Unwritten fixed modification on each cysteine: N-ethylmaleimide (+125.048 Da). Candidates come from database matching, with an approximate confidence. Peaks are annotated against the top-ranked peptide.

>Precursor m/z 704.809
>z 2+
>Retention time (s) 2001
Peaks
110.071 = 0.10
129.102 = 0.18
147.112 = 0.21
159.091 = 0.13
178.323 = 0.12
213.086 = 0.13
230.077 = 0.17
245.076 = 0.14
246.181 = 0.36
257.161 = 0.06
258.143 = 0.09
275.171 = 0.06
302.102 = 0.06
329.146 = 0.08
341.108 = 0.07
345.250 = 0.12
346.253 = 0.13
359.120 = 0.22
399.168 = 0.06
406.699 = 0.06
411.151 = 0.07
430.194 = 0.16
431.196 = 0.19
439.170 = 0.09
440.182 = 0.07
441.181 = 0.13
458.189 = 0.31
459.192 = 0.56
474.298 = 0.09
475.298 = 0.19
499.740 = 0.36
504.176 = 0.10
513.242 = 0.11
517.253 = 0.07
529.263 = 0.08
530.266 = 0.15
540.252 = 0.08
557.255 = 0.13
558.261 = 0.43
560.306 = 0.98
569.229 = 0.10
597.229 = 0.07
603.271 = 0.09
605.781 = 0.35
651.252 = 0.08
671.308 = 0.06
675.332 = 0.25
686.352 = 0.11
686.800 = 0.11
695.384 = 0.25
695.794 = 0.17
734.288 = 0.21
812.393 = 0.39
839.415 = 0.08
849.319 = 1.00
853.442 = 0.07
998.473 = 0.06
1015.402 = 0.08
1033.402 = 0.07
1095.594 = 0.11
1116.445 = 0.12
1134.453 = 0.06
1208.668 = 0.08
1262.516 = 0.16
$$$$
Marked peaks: 849.319 -> b7; 560.306 -> y5; 812.393 -> y7; 499.740 -> y8^2; 605.781 -> y10^2; 675.332 -> y6; 147.112 -> y1; 734.288 -> b6; 129.102 -> y1-18; 1262.516 -> b11; 159.091 -> immonium W; 213.086 -> int(PD); 557.255 -> y9^2; 1116.445 -> b10-18; 110.071 -> immonium H; 258.143 -> y2-17; 1015.402 -> b9-18; 651.252 -> int(PDWHD); 411.151 -> b4; 597.229 -> b5; 1033.402 -> b9; 399.168 -> int(PDW); 275.171 -> y2; 406.699 -> y7^2; 998.473 -> y8; 257.161 -> y2-18; 1134.453 -> b10
Sequence: [Gln->pyro-Glu]-QSPDWHDPSTQK
Confidence in the match: very strong
PTMs: cyclisation to pyroglutamate on the N-terminus
Monoisotopic mass: 1407.6055 Da
Bonds covered: 9 of 11
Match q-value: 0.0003

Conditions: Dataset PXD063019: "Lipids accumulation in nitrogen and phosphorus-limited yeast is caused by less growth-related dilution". Species listed for the study: Yarrowia lipolytica and Rhodotorula toruloides. Sample conditions: strain: IFO0880; material: cells; method: label-free data-dependent acquisition, Orbitrap Fusion Lumos. Protease: trypsin. The peptide ions were fragmented by HCD.